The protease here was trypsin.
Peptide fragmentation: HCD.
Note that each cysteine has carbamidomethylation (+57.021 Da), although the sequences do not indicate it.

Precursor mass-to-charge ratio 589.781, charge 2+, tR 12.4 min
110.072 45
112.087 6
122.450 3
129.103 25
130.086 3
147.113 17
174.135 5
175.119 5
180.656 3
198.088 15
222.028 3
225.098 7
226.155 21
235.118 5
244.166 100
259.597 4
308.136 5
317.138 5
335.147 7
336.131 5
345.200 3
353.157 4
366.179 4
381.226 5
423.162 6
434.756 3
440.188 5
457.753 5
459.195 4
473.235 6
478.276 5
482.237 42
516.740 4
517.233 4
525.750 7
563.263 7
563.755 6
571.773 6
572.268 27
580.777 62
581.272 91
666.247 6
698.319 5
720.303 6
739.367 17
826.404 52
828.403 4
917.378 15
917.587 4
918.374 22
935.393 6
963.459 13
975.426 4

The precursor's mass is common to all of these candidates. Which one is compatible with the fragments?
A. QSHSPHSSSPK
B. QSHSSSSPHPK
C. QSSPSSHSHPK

B
How many b and y ions match? 10 for A, 12 for B and 7 for C.

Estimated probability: 99%
What each peak is:
y2+ 244.166
parent-NH3++ 581.272
parent-H2O++ 580.777
y8+ 826.404
imm. H 110.072
y9++ 482.237
y1-H2O+ 129.103
b9-NH3+ 918.374
y2-H2O+ 226.155
y7+ 739.367
y1+ 147.113
b9-H2O+ 917.378
b2-H2O+ 198.088
y9+ 963.459
y10++ 525.750
internal SH 225.098
b3-H2O+ 335.147
b9+ 935.393
y9-H2O++ 473.235
b4-NH3+ 423.162
y4+ 478.276
internal PH 235.118
b4+ 440.188
b3-NH3+ 336.131
y3+ 381.226
b3+ 353.157
b9-H2O++ 459.195
y10-H2O++ 516.740
y10-NH3++ 517.233
y1-NH3+ 130.086